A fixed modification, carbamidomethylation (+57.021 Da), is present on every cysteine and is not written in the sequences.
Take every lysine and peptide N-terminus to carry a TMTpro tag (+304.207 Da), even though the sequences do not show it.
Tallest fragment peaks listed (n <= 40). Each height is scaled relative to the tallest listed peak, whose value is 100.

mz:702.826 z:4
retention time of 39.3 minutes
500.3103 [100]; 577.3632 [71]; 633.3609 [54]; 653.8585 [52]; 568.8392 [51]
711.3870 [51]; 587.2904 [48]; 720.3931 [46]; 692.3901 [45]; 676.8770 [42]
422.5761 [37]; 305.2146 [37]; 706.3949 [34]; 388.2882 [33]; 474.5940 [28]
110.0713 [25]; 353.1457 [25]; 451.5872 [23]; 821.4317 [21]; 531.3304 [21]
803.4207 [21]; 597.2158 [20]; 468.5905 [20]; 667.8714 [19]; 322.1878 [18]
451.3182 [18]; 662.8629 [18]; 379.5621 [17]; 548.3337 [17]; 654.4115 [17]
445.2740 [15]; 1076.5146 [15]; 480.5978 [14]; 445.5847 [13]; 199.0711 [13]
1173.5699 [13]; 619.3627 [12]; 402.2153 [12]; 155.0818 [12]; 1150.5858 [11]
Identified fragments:
500.3103	b3++
577.3632	y3-H3PO4+
633.3609	b5++
568.8392	b4++
711.3870	b7-H3PO4++
692.3901	y4-H3PO4+
676.8770	b6++
422.5761	b5+++
305.2146	cleaved tag
110.0713	imm(H)
451.5872	b6+++
821.4317	y5-H3PO4+
667.8714	b6-H2O++
379.5621	b4+++
548.3337	DK internal
155.0818	PG internal
Candidates, best first:
1. KFDHESS[+79.9663]PGTDEDKS[+79.9663]G	uncertain
2. KFDHESSPGT[+79.9663]DEDKS[+79.9663]G	outside chance
3. KFDHES[+79.9663]SPGTDEDKS[+79.9663]G	outside chance
Positional isomers that this scan does not fully resolve.
Protein match: Peptidyl-prolyl cis-trans isomerase G (PPIG, Q13427) | Protein positions: 739-754 | Measured neutral mass: 2807.275 Da

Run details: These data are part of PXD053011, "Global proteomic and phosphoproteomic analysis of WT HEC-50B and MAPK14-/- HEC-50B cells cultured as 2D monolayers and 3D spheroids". In terms of species, the sample is from Homo sapiens. Recorded for this sample: strain: HEC-50B; material: cells; time: 12 days culture; extract: phosphopeptides (Fe-NTA enrichment); mixed conditions: wild type and MAPK14 knockout, 2D monolayer and 3D spheroid; fraction: 3. The digesting enzyme was trypsin. Fragmentation by HCD; spectra measured on Orbitrap Exploris 480.